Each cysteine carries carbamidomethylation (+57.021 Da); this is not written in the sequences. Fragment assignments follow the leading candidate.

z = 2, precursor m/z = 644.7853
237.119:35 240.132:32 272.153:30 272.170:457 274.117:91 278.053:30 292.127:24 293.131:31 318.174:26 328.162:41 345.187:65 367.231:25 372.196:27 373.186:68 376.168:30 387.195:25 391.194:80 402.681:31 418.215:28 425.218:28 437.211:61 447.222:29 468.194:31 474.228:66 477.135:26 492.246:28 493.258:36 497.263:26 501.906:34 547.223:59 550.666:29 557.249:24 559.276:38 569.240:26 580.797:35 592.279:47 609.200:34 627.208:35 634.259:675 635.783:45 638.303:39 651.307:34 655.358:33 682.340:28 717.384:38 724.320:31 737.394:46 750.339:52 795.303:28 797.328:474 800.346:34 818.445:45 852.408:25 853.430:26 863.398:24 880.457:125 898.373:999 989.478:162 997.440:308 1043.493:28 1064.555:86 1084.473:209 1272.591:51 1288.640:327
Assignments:
y2	272.170
y3	387.195
y4	547.223
y5	634.259
y6	797.328
y7	898.373
y8	997.440
y9	1084.473
b3	292.127
b4	391.194
b5	492.246
b3-18	274.117
b4-18	373.186
b5-18	474.228
b7-18	724.320
prec-18^2+	635.783
Call: GFSVTYSCDPR - 99%
Modifications: only the fixed ones; Calculated monoisotopic mass: 1287.5554 Da; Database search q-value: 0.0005; Protein: C4b-binding protein alpha chain (C4BPA, P04003); Residues: 196-206; Residues the ladder does not order: G1-F2, P10-R11

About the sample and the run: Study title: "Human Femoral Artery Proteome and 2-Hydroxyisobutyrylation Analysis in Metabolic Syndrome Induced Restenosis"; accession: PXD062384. Sample organism: Homo sapiens. Peptides were produced with trypsin as the protease. Measurements were performed with timsTOF Pro as the instrument. Fragment m/z values are singly charged equivalents where a charge could be assigned, and as recorded otherwise.